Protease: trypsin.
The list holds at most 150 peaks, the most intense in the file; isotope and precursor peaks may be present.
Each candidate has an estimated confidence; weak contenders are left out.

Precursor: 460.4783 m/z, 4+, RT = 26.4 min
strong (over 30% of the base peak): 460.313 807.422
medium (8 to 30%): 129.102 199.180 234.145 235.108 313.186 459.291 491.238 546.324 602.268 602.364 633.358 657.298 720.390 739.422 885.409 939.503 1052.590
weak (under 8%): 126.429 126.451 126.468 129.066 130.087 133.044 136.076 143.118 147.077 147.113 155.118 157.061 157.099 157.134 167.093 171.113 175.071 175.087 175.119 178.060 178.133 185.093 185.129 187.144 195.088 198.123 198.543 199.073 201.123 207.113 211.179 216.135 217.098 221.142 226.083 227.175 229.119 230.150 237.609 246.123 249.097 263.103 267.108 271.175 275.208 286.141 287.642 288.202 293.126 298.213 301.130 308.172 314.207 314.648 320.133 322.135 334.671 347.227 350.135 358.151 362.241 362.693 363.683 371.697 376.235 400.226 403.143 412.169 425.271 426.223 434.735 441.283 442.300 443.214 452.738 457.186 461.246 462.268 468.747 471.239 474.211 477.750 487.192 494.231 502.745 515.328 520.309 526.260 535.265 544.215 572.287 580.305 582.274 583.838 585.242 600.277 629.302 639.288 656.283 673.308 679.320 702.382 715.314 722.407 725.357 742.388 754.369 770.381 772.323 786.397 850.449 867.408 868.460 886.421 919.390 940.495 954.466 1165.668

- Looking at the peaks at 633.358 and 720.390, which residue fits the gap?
  Between the peaks lies a gap of 87.032, matching serine (S), for which the residue mass is 87.032.

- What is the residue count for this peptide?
  Residue count: 17.

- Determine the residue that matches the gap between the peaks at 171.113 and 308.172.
  The step is 137.059; histidine (H) has residue mass 137.059 and matches it.

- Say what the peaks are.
  y(1) = 147.113; y(2) = 275.208; y(3) = 362.241; y(4)²⁺ = 230.150; y(5) = 546.324; y(6) = 633.358; y(7) = 720.390; y(8) = 807.422; y(9)²⁺ = 477.750; y(10)²⁺ = 535.265; b(2) = 171.113; b(3) = 308.172; b(4) = 471.239; b(5) = 600.277; b(6) = 657.298; b(7) = 770.381; b(8) = 885.409; b(8)²⁺ = 443.214; y(1)-H2O = 129.102; y(1)-NH3 = 130.087; y(4)-H2O = 441.283; y(4)-H2O²⁺ = 221.142; y(7)-H2O = 702.382; y(9)-H2O²⁺ = 468.747; y(10)-H2O²⁺ = 526.260; b(5)-H2O = 582.274; b(6)-H2O = 639.288; b(8)-H2O = 867.408; a(2) = 143.118; a(5) = 572.287; a(6) = 629.302; a(7) = 742.388; GLD internal = 286.141; PSK internal = 313.186; YEG internal = 350.135; GHY internal = 358.151; GHYE internal = 487.192; imm Y = 136.076

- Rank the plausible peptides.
  LGHYEGLDFSSSSPSKK (prob. 0.99)
Probably mixed in: KAC[Carbamidomethyl]NQALIAEHSNILR/4 at m/z 460.25, with y(1) = 175.119; y(2) = 288.202; b(4) = 474.211; y(4) = 515.328; b(5) = 602.268; y(5) = 602.364; b(6) = 673.308; y(6) = 739.422; b(7) = 786.397; y(7) = 868.460; y(8) = 939.503; y(9) = 1052.590; y(10) = 1165.668